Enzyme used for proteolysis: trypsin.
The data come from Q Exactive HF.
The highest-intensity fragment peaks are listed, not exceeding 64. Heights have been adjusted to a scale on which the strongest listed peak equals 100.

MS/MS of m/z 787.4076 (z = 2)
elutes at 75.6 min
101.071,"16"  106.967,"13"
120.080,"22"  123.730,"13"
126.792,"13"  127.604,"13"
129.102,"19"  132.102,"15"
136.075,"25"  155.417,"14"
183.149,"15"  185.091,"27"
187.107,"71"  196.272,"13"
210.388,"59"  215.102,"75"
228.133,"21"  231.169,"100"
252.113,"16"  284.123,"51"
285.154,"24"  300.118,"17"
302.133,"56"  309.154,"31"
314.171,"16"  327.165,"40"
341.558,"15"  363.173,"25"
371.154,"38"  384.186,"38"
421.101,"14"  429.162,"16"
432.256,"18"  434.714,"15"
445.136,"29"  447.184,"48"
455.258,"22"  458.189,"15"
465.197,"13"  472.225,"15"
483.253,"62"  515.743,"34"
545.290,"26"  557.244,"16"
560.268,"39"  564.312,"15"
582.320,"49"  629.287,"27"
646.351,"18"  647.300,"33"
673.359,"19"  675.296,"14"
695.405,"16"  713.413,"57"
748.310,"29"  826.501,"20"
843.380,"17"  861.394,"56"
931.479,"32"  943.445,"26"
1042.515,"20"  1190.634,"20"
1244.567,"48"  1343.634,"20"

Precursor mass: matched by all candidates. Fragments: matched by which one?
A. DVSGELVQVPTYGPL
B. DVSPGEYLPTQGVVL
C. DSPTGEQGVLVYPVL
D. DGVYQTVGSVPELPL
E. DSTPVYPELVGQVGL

It is B, DVSPGEYLPTQGVVL.

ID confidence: near certain
Peak identities:
Q immonium: 101.071
y1+: 132.102
Y immonium: 136.075
a2+: 187.107
b2+: 215.102
y2+: 231.169
b3-H2O+: 284.123
internal-QGV: 285.154
b3+: 302.133
internal-PTQ-H2O: 309.154
internal-PTQ: 327.165
internal-SPGE: 371.154
internal-PTQG: 384.186
internal-PGEY: 447.184
internal-PTQGV: 483.253
internal-PGEYL: 560.268
internal-PTQGVV: 582.320
y7-H2O+: 695.405
y7+: 713.413
b7+: 748.310
y8+: 826.501
b8-H2O+: 843.380
b8+: 861.394
b12+: 1244.567
b13+: 1343.634